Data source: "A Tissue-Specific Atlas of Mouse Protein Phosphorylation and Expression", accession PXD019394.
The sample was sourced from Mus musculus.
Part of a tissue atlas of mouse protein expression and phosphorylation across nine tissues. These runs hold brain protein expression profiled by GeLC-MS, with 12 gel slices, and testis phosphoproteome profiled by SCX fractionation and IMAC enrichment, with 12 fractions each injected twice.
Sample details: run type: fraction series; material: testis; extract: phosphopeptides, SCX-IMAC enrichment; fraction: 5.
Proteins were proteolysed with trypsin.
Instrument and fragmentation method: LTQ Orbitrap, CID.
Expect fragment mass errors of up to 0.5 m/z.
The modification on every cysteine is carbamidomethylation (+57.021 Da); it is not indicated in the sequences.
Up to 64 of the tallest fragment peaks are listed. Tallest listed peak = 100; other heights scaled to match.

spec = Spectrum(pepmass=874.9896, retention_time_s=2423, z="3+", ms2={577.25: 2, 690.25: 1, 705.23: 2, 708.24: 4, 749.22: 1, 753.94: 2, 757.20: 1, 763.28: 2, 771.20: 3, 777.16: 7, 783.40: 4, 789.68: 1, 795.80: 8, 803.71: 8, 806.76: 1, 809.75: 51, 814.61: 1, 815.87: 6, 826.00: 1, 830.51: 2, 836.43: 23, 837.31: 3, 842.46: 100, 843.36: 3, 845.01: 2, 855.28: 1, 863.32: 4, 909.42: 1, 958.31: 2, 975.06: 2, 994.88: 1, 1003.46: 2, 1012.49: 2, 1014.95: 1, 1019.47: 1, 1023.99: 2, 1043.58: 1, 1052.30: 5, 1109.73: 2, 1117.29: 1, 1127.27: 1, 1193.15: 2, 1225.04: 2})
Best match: AS(+79.97)PALGS(+79.97)GHHDGSGDS(+79.97)LEMSSLDR
Chance of being right: 45%
Other contenders: AS(+79.97)PALGSGHHDGS(+79.97)GDS(+79.97)LEMSSLDR (prob. 35%); AS(+79.97)PALGS(+79.97)GHHDGS(+79.97)GDSLEMSSLDR (prob. 5%)
Same sequence; the site is what is uncertain.
Marked peaks, assuming the first: 705.23 b15-H3PO4++, 753.94 b15++, 783.40 b8-H2O, 795.80 y22+++, 842.46 parent-H3PO4+++, 845.01 b17-H3PO4++, 1052.30 y19++, 1225.04 b23++